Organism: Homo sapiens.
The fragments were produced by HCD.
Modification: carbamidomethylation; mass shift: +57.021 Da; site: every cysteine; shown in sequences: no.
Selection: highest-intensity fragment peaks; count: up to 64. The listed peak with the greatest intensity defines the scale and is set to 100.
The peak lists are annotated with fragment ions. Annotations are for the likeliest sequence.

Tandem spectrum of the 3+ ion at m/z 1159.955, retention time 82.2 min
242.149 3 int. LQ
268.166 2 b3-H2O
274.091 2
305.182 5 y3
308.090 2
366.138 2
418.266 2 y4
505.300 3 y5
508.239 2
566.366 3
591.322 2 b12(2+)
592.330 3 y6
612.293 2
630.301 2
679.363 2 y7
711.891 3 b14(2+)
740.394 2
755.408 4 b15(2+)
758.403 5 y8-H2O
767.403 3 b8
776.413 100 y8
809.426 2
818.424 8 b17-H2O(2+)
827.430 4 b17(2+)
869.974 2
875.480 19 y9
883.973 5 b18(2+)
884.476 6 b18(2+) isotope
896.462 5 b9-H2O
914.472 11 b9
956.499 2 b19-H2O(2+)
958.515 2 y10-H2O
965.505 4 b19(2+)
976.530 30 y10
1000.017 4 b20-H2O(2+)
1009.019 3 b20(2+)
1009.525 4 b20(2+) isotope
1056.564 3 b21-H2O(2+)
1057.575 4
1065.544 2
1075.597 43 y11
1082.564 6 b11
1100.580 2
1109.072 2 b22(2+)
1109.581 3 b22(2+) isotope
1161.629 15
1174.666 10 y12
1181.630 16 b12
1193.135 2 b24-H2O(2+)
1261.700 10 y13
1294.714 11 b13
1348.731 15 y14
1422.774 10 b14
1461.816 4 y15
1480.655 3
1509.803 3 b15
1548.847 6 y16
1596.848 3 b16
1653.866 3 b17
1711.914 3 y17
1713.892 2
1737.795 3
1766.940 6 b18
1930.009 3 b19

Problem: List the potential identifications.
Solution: ALTSGVHTFPAVLQSSGLYSLSSVVTVPSSSLGTK (confidence 99%)

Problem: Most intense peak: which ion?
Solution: For m/z 776.413, the assignment is y8: the last 8 residues (PSSSLGTK), charge 1+.

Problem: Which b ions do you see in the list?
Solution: b8, b9, b11, b12, b13, b14, b15, b16, b17, b18, b19, b20 and b22.

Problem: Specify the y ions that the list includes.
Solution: y3, y4, y5, y6, y7, y8, y9, y10, y11, y12, y13, y14, y15, y16 and y17.